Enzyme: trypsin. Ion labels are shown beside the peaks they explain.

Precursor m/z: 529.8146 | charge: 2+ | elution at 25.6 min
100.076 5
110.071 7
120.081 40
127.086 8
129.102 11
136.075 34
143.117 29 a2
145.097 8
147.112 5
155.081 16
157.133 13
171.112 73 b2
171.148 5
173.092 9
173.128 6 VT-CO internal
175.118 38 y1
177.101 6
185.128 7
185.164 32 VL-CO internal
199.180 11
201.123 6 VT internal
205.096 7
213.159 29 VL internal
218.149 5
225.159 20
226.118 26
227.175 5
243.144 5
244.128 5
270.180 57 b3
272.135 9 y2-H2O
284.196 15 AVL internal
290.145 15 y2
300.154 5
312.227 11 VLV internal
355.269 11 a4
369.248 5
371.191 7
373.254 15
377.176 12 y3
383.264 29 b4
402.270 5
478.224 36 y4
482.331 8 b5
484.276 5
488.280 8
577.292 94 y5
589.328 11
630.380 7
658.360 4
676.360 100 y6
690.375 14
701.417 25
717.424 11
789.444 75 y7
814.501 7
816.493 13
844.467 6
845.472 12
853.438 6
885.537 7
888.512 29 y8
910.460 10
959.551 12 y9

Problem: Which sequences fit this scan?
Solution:
1) VAVLVVTSDR, confident, 99%